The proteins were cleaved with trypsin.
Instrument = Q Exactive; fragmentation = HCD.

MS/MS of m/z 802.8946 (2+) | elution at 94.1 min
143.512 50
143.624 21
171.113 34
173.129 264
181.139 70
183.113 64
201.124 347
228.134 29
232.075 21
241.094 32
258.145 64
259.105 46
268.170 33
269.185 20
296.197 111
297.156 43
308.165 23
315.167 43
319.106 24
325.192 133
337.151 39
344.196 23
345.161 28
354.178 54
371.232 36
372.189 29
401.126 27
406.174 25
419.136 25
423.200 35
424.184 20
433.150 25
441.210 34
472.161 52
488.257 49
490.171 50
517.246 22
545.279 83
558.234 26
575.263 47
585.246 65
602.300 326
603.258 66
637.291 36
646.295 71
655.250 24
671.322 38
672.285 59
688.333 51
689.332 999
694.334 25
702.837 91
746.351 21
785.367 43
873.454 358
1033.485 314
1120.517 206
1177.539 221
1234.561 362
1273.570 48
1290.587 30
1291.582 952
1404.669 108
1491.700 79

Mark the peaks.
181.139: y1, 268.170: y2, 325.192: y3, 488.257: y4, 545.279: y5, 602.300: y6, 689.332: y7, 873.454: y9, 1033.485: y10, 517.246: y10++, 1120.517: y11, 1177.539: y12, 1234.561: y13, 1291.582: y14, 646.295: y14++, 1404.669: y15, 702.837: y15++, 1491.700: y16, 746.351: y16++, 201.124: b2, 371.232: b4, 308.165: y3-NH3, 671.322: y7-H2O, 1273.570: y14-H2O, 637.291: y14-H2O++, 183.113: b2-H2O, 296.197: b3-H2O, 785.367: b9-H2O, 173.129: a2, 171.113: internal IG, 228.134: internal IGG, 232.075: internal C(cam)A, 258.145: internal SIG, 259.105: internal GGGS, 315.167: internal SIGG, 319.106: internal SC(cam)A, 345.161: internal C(cam)AI

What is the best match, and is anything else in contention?
ISIGGGSC(cam)AISGGYGSR(+6)
Assignment confidence: firm